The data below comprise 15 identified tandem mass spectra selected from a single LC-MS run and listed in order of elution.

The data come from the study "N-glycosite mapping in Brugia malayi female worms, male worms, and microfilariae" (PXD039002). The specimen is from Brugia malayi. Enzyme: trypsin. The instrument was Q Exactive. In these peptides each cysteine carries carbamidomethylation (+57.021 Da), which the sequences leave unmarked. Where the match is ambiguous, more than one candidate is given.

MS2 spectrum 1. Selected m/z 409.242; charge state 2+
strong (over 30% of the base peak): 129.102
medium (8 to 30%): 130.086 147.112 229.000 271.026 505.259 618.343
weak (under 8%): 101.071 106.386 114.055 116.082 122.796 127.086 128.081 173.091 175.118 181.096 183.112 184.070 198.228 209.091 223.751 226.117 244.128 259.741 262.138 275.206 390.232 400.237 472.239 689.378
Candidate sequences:
1. AKLDKDK (prob. 90%)
PTMs: none
Annotation:
129.102 → y1-18
130.086 → y1-17
147.112 → y1
183.112 → b2-17
244.128 → y2-18
262.138 → y2
390.232 → y3
400.237 → precursor-18^2
472.239 → int LDKD
505.259 → y4
618.343 → y5

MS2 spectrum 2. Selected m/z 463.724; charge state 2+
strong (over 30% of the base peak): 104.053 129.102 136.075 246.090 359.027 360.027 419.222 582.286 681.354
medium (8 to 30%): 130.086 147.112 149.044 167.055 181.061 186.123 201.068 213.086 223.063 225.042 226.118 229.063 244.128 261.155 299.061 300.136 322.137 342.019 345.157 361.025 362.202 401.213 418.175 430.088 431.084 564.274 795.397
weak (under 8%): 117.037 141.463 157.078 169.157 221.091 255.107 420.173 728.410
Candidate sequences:
1. MNVYGTNK (prob. 99%)
PTMs: none
Annotation:
104.053 → Imm-M
129.102 → y1-18
130.086 → y1-17
136.075 → Imm-Y
147.112 → y1
221.091 → int YG
229.063 → b2-17
244.128 → y2-17
246.090 → b2
261.155 → y2
322.137 → int YGT
345.157 → b3
362.202 → y3
401.213 → y4-18
419.222 → y4
564.274 → y5-18
582.286 → y5
681.354 → y6
795.397 → y7

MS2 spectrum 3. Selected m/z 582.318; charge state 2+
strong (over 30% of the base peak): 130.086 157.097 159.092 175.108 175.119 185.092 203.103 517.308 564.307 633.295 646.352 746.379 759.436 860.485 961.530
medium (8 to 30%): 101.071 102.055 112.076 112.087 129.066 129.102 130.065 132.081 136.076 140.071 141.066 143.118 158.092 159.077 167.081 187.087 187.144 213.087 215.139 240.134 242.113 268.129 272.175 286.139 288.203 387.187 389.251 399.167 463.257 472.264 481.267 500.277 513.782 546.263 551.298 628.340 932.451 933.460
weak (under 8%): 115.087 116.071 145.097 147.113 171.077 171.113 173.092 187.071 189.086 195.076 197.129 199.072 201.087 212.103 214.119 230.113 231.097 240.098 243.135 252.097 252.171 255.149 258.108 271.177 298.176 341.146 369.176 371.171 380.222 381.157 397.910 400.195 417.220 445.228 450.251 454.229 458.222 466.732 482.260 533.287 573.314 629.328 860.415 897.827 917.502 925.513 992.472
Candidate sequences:
1. TTTTLEQTLR (prob. 99%)
PTMs: none
Annotation:
101.071 → Imm-Q
102.055 → Imm-E
112.087 → Imm-R-17
158.092 → y1-17
175.108 → a2
175.119 → y1
185.092 → b2-18
187.144 → int TL-28
197.129 → int TL-18
203.103 → b2
212.103 → int QT-18
215.139 → int TL
230.113 → int QT
240.098 → int EQ-18
243.135 → int LE
258.108 → int EQ
271.177 → y2-17
286.139 → b3-18
288.203 → y2
380.222 → y6^2
387.187 → b4-18
389.251 → y3
445.228 → int TTLE
472.264 → y8-18^2
481.267 → y8^2
517.308 → y4
573.314 → precursor-18^2
628.340 → y5-18
629.328 → y5-17
646.352 → y5
759.436 → y6
860.485 → y7
961.530 → y8

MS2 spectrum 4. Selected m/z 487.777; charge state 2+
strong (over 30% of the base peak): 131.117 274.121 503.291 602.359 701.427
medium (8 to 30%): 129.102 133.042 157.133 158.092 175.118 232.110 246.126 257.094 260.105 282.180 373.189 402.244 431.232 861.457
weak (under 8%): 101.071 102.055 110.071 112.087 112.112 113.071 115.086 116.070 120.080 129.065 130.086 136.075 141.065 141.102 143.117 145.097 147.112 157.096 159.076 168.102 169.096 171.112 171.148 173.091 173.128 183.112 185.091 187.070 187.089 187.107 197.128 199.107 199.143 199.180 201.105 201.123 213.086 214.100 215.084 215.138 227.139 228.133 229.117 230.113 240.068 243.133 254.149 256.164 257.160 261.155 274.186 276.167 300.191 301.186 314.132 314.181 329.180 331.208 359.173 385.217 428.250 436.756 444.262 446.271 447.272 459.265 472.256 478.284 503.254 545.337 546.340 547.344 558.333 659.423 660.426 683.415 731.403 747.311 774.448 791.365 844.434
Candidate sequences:
1. LCVVTAGVR (prob. 99%)
PTMs: only the fixed ones
Annotation:
101.071 → int AG-28
112.087 → Imm-R-17
129.065 → int AG
129.102 → int GV-28
133.042 → Imm-C(cam)
145.097 → int TA-28
157.096 → int GV
158.092 → y1-17
171.148 → int VV-28
173.091 → int TA
173.128 → int VT-28
175.118 → y1
183.112 → int VT-18
199.143 → int VV
201.123 → int VT
228.133 → int AGV
230.113 → int TAG
232.110 → int CV-28
246.126 → a2
257.160 → y2-17
260.105 → int CV
274.121 → b2
274.186 → y2
282.180 → int VVT-18
300.191 → int VVT
314.181 → y3-17
329.180 → int VTAG
331.208 → y3
359.173 → int CVV
373.189 → b3
385.217 → y4-17
402.244 → y4
431.232 → y8^2
444.262 → a4
472.256 → b4
503.291 → y5
602.359 → y6
683.415 → y7-18
701.427 → y7
844.434 → y8-17
861.457 → y8

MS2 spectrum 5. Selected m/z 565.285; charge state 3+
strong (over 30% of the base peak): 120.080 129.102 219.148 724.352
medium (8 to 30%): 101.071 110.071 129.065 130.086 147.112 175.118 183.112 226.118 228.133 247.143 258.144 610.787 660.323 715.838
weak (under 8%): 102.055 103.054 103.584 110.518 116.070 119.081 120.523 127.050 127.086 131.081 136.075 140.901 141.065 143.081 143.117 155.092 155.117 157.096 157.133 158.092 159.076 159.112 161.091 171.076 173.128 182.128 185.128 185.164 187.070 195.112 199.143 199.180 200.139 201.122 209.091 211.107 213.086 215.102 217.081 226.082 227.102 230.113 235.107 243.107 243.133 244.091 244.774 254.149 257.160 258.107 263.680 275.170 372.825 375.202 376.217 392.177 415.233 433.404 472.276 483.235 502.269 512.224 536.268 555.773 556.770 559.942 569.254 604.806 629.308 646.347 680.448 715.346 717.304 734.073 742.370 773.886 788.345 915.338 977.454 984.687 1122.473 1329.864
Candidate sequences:
1. FVQVDKDTDGNVTQK (prob. 99%)
PTMs: none
Annotation:
101.071 → Imm-Q
120.080 → Imm-F
129.102 → y1-18
130.086 → y1-17
147.112 → y1
173.128 → int VT-28
183.112 → int VT-18
200.139 → int VQ-28
201.122 → int VT
215.102 → int VD
217.081 → int DT
219.148 → a2
228.133 → int VQ
230.113 → int TQ
247.143 → b2
257.160 → y2-18
258.144 → y2-17
275.170 → y2
375.202 → b3
376.217 → y3
483.235 → y13^3
610.787 → y11^2
646.347 → y6
660.323 → y12^2
715.346 → y13-18^2
715.838 → y13-17^2
724.352 → y13^2
773.886 → y14^2
977.454 → y9

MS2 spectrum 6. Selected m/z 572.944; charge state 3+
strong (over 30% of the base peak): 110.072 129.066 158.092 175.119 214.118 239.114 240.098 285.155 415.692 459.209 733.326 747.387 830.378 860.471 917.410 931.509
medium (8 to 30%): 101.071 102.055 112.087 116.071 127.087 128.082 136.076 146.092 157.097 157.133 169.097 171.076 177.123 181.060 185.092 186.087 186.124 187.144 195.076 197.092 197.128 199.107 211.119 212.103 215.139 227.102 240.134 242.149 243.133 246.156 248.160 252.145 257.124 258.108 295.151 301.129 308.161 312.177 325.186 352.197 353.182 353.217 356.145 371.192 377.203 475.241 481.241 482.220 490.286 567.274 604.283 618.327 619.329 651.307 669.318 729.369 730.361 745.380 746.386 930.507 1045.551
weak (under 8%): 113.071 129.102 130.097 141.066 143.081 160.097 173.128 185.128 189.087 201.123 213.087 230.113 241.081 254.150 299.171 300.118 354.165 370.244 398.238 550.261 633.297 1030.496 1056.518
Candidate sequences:
1. QQLESTISPEEYHR (prob. 99%)
PTMs: none
Annotation:
101.071 → a1
102.055 → Imm-E
110.072 → Imm-H
112.087 → Imm-R-17
136.076 → Imm-Y
158.092 → y1-17
175.119 → y1
239.114 → b2-18
240.098 → b2-17
257.124 → b2
295.151 → y2-17
312.177 → y2
352.197 → b3-18
353.182 → b3-17
356.145 → int PEE
371.192 → int QLE
415.692 → y6^2
459.209 → y7^2
475.241 → y3
481.241 → b4-18
482.220 → b4-17
567.274 → precursor-17^3
604.283 → y4
669.318 → b6-18
733.326 → y5
830.378 → y6
917.410 → y7
1030.496 → y8

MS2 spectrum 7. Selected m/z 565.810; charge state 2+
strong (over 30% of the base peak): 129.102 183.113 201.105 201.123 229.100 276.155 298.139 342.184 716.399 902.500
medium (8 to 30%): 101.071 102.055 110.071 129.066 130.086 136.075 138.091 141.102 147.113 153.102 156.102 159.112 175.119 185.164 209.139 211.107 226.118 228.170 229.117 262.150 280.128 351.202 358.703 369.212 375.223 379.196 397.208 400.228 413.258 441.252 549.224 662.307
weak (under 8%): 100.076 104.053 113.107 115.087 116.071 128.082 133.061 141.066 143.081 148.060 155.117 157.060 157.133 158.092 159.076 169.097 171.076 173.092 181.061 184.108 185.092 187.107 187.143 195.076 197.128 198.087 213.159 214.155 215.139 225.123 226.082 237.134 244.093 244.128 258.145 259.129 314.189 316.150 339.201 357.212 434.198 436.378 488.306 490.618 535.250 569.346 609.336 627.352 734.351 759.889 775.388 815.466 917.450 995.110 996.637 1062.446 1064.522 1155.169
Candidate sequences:
1. EVSVPMIVKE (prob. 99%)
PTMs: none
Annotation:
102.055 → a1
104.053 → Imm-M
148.060 → y1
201.123 → a2
211.107 → b2-18
229.117 → b2
258.145 → y2-18
259.129 → y2-17
276.155 → y2
298.139 → b3-18
316.150 → b3
342.184 → int PMI
357.212 → y3-18
358.703 → y6^2
375.223 → y3
397.208 → b4-18
441.252 → int VPMI
488.306 → y4
569.346 → int PMIVK
716.399 → y6
815.466 → y7
902.500 → y8

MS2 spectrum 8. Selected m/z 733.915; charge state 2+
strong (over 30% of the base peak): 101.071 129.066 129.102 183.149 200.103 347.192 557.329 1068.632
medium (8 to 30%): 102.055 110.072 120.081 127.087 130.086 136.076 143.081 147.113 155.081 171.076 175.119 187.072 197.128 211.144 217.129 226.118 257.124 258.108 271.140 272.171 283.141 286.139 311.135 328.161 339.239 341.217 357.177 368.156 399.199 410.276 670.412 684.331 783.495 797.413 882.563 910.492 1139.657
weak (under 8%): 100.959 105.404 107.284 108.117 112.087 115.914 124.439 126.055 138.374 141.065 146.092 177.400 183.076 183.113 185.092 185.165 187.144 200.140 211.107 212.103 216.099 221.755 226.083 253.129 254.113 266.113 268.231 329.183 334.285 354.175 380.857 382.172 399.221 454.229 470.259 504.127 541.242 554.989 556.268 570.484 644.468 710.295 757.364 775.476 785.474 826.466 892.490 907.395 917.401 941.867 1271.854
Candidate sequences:
1. AGAQAGEVILPIKAE (prob. 99%)
PTMs: none
Annotation:
101.071 → a2
102.055 → Imm-E
129.066 → b2
200.103 → b3
257.124 → int GAQ
258.108 → int AGE
271.140 → int AQA
286.139 → int GEV
311.135 → b4-17
328.161 → b4
329.183 → y3-18
339.239 → int PIK
347.192 → y3
357.177 → int AGEV
382.172 → b5-17
399.199 → b5
399.221 → int GEVI
410.276 → int PIKA
557.329 → y5
670.412 → y6
684.331 → b8
783.495 → y7
797.413 → b9
882.563 → y8
892.490 → b10-18
910.492 → b10
1068.632 → y10
1139.657 → y11

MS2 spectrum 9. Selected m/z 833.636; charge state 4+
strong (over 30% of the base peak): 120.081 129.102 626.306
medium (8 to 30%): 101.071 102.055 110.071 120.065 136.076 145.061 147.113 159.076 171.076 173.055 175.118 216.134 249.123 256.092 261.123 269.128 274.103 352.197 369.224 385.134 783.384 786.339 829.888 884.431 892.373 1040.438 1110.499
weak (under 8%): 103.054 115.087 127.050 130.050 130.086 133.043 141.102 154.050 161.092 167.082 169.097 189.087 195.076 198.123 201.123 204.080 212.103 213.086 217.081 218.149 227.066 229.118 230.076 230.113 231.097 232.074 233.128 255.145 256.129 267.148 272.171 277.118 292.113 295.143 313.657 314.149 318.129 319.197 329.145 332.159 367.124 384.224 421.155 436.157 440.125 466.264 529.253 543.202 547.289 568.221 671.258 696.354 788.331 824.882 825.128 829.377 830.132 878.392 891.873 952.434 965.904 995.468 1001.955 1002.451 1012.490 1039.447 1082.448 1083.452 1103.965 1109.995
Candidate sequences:
1. YPASKPQDSDVLHGDGSFTSETQTSTEFTAK (prob. 90%)
PTMs: none
Annotation:
101.071 → Imm-Q
102.055 → Imm-E
110.071 → Imm-H
120.081 → Imm-F
129.102 → y1-18
130.086 → y1-17
136.076 → Imm-Y
147.113 → y1
201.123 → y2-17
218.149 → y2
230.076 → int GDG
233.128 → a2
256.129 → int PAS
261.123 → b2
314.149 → b3-18
318.129 → int TSE
319.197 → y3
332.159 → b3
384.224 → int PASK
466.264 → y4
543.202 → int PQDSD
547.289 → b5
696.354 → y6
783.384 → y7
829.377 → precursor-17^4
884.431 → y8
995.468 → y9-17
1001.955 → b19^2
1002.451 → b19^2 isotope
1012.490 → y9
1109.995 → b21^2
1110.499 → b21^2 isotope

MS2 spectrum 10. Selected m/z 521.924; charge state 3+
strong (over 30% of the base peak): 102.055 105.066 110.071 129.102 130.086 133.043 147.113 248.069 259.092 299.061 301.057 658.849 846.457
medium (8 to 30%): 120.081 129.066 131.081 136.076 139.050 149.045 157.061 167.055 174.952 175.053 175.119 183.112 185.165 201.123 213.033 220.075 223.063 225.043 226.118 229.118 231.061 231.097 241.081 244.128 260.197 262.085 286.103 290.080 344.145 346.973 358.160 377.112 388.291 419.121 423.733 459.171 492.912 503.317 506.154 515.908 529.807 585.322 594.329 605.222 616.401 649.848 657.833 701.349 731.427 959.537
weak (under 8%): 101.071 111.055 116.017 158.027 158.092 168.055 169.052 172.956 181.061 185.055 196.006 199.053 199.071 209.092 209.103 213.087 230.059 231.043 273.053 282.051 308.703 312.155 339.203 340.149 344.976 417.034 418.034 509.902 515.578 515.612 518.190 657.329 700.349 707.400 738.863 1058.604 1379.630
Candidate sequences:
1. SCEEVIDDLDKLK (prob. 99%)
PTMs: only the fixed ones
Annotation:
102.055 → Imm-E
129.102 → y1-18
130.086 → y1-17
133.043 → Imm-C(cam)
147.113 → y1
220.075 → a2
230.059 → b2-18
248.069 → b2
260.197 → y2
308.703 → y5^2
340.149 → int EEV-18
344.145 → int IDD
358.160 → int EEV
377.112 → b3
388.291 → y3
419.121 → int CEE
423.733 → y7^2
459.171 → int DDLD
492.912 → y12^3
503.317 → y4
506.154 → b4
518.190 → int CEEV
529.807 → y9^2
585.322 → y10-18^2
594.329 → y10^2
605.222 → b5
616.401 → y5
649.848 → y11-18^2
658.849 → y11^2
731.427 → y6
738.863 → y12^2
846.457 → y7
959.537 → y8
1058.604 → y9

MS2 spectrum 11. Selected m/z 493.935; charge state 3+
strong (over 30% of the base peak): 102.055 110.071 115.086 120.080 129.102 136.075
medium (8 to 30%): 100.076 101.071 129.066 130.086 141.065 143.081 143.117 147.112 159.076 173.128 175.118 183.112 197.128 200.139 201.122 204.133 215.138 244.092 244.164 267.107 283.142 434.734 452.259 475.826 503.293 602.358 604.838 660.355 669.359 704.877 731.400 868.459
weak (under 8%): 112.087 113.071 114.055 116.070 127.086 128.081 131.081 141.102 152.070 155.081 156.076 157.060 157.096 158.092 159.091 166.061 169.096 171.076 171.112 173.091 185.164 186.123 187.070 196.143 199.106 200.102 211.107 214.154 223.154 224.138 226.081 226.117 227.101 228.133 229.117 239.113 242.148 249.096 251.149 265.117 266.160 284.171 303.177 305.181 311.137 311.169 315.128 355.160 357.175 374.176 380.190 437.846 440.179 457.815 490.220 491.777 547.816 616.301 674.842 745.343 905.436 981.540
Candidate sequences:
1. AAENILHEVSLQR (prob. 99%)
PTMs: none
Annotation:
101.071 → Imm-Q
102.055 → Imm-E
110.071 → Imm-H
112.087 → Imm-R-17
115.086 → a2
143.081 → b2
158.092 → y1-17
175.118 → y1
303.177 → y2
315.128 → int AEN
357.175 → int ENI
380.190 → int LHE
434.734 → y7^2
503.293 → y4
547.816 → y9^2
602.358 → y5
604.838 → y10^2
660.355 → y11-18^2
669.359 → y11^2
704.877 → y12^2
731.400 → y6
868.459 → y7
981.540 → y8

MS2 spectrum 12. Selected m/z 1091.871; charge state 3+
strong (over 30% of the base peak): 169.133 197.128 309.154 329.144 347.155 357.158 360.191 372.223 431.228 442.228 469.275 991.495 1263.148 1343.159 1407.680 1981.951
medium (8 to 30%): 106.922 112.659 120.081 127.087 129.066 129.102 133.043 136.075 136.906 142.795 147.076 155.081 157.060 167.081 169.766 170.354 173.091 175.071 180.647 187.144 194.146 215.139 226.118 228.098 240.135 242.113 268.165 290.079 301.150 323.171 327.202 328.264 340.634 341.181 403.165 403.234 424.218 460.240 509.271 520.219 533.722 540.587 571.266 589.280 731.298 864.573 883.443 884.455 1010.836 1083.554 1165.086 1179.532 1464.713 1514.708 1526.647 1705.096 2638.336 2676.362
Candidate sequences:
1. SSATIECPVYAIPGATVTWEKEDGELPPGAK (prob. 90%)
PTMs: only the fixed ones
Annotation:
127.087 → int PG-28
129.066 → int GA
129.102 → y1-18
133.043 → Imm-C(cam)
136.075 → Imm-Y
147.076 → a2
155.081 → int PG
157.060 → b2-18
169.133 → int PV-28
173.091 → int AT
175.071 → b2
187.144 → int TI-28
197.128 → int PV
215.139 → int TI
226.118 → int PGA
228.098 → b3-18
268.165 → int IPG
290.079 → int EC
323.171 → int PPGA
329.144 → b4-18
347.155 → b4
357.158 → int CPV
360.191 → int PVY
372.223 → y4
403.165 → int IEC
431.228 → int PVYA
442.228 → y9^2
460.240 → b5
469.275 → y5
520.219 → int CPVY
571.266 → b6-18
589.280 → b6
731.298 → b7-18
883.443 → y9
884.455 → y9 isotope
991.495 → y19^2
1083.554 → y21^2
1165.086 → y22^2
1179.532 → b11
1263.148 → y24^2
1343.159 → y25^2
1407.680 → y26^2

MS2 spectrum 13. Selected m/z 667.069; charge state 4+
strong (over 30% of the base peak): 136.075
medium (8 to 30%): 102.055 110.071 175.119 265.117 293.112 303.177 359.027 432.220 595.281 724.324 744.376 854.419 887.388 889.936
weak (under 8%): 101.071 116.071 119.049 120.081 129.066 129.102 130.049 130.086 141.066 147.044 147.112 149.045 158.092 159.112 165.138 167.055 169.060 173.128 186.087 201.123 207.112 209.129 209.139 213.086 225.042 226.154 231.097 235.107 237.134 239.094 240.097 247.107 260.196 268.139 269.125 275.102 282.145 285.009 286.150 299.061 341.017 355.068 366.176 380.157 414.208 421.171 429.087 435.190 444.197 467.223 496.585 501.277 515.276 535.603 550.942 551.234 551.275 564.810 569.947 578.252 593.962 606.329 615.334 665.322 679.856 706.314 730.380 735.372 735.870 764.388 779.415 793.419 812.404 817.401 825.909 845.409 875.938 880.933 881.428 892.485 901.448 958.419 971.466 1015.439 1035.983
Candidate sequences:
1. KPTTVEHVHVTEEYGAYEYEQR (prob. 99%)
PTMs: none
Annotation:
101.071 → Imm-Q
102.055 → Imm-E
110.071 → Imm-H
129.066 → int GA
136.075 → Imm-Y
158.092 → y1-17
173.128 → int TV-28
175.119 → y1
201.123 → int TV
207.112 → int AY-28
209.129 → b2-17
209.139 → int HV-28
213.086 → int TE-18
226.154 → b2
231.097 → int TE
235.107 → int AY
237.134 → int HV
265.117 → int EY-28
275.102 → int EY-18
286.150 → y2-17
293.112 → int EY
303.177 → y2
366.176 → int VEH
414.208 → y3-18
421.171 → int YEQ
432.220 → y3
435.190 → y6-18^2
444.197 → y6^2
467.223 → int TVEH
496.585 → b13^3
515.276 → b9^2
550.942 → b14^3
551.275 → b14^3 isotope
564.810 → b10^2
569.947 → b15^3
578.252 → y4-17
595.281 → y4
606.329 → b11-18^2
615.334 → b11^2
665.322 → int PTTVEH
679.856 → b12^2
706.314 → y5-18
724.324 → y5
735.372 → b13-18^2
735.870 → b13-17^2
744.376 → b13^2
793.419 → b7
817.401 → b14-17^2
825.909 → b14^2
845.409 → b15-18^2
854.419 → b15^2
880.933 → b16-18^2
881.428 → b16-17^2
887.388 → y6
889.936 → b16^2
892.485 → b8
958.419 → y7
971.466 → b17^2
1015.439 → y8
1035.983 → b18^2

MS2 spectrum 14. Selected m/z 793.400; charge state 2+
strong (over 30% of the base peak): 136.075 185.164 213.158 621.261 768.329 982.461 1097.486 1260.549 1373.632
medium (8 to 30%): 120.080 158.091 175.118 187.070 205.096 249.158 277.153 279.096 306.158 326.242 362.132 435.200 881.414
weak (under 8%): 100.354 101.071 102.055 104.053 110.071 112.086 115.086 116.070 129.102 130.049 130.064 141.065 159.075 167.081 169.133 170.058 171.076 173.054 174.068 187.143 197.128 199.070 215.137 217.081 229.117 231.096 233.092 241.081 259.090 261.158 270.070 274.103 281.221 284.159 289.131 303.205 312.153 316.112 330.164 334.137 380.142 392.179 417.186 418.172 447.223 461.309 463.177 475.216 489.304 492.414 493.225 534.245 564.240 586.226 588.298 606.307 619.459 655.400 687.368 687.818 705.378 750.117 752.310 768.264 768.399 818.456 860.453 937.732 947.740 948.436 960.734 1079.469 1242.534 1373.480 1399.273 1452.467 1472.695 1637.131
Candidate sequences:
1. IVLYDTLFGEEMR (prob. 99%)
PTMs: none
Annotation:
102.055 → Imm-E
104.053 → Imm-M
112.086 → Imm-R-17
120.080 → Imm-F
136.075 → Imm-Y
158.091 → y1-17
159.075 → int GE-28
175.118 → y1
185.164 → a2
187.070 → int GE
187.143 → int TL-28
197.128 → int TL-18
199.070 → int DT-18
205.096 → int FG
213.158 → b2
215.137 → int TL
217.081 → int DT
231.096 → int EE-28
241.081 → int EE-18
249.158 → int LY-28
259.090 → int EE
261.158 → int LF
277.153 → int LY
279.096 → int YD
289.131 → y2-17
306.158 → y2
312.153 → int DTL-18
316.112 → int GEE
326.242 → b3
330.164 → int DTL
334.137 → int FGE
362.132 → int YDT-18
380.142 → int YDT
392.179 → int LYD
417.186 → y3-18
418.172 → y3-17
435.200 → y3
447.223 → int LFGE
461.309 → a4
463.177 → int FGEE
489.304 → b4
493.225 → int LYDT
564.240 → y4
621.261 → y5
687.368 → b6-18
705.378 → b6
768.329 → y6
818.456 → b7
881.414 → y7
982.461 → y8
1079.469 → y9-18
1097.486 → y9
1242.534 → y10-18
1260.549 → y10
1373.632 → y11
1472.695 → y12

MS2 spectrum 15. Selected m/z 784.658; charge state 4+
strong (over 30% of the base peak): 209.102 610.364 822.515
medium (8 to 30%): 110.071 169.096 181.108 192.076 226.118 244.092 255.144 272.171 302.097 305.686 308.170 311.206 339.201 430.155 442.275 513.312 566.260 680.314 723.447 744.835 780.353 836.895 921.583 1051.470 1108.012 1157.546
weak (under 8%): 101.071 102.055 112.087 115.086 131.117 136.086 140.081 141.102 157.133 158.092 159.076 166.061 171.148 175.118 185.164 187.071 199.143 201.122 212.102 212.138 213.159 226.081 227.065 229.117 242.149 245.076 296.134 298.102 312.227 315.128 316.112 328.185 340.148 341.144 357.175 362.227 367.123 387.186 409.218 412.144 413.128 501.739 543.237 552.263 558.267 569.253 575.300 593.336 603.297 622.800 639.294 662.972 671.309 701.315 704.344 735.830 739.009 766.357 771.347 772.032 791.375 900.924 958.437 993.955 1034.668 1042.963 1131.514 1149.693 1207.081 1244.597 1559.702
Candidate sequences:
1. AHVTGHTSPNELDEALQDADIVVIPAGLPR (prob. 99%)
PTMs: none
Annotation:
101.071 → Imm-Q
102.055 → Imm-E
110.071 → Imm-H
112.087 → Imm-R-17
141.102 → int PA-28
158.092 → y1-17
159.076 → int TG
169.096 → int PA
171.148 → int VV-28
175.118 → y1
181.108 → a2
185.164 → int IV-28
187.071 → int DA
199.143 → int VV
201.122 → int VT
209.102 → b2
212.102 → int PN
213.159 → int IV
226.081 → int NE-18
226.118 → int PAG
227.065 → int DE-18
229.117 → int LD
242.149 → int LQ
244.092 → int NE
245.076 → int DE
255.144 → y2-17
272.171 → y2
296.134 → int TGH
298.102 → int DEA-18
302.097 → int DAD
305.686 → y6^2
308.170 → b3
312.227 → int IVV
315.128 → int QDA
316.112 → int DEA
328.185 → int DIV
339.201 → int IPAG
341.144 → int PNE
357.175 → int NEL
362.227 → y7^2
387.186 → b8-18^2
409.218 → b4
430.155 → int QDAD
442.275 → y4
501.739 → b10^2
513.312 → y5
558.267 → b16^3
566.260 → b11^2
569.253 → int PNELD
575.300 → a6
593.336 → y6-17
603.297 → b6
610.364 → y6
622.800 → b12^2
639.294 → b18^3
662.972 → b19^3
671.309 → b13-18^2
680.314 → b13^2
701.315 → b20^3
704.344 → b7
723.447 → y7
735.830 → b14-18^2
739.009 → b21^3
744.835 → b14^2
771.347 → b15-18^2
772.032 → b22^3
780.353 → b15^2
791.375 → b8
822.515 → y8
836.895 → b16^2
900.924 → b17^2
921.583 → y9
958.437 → b18^2
993.955 → b19^2
1034.668 → y10
1042.963 → b20-17^2
1051.470 → b20^2
1108.012 → b21^2
1131.514 → b11
1149.693 → y11
1157.546 → b22^2
1207.081 → b23^2
1244.597 → b12
1559.702 → b15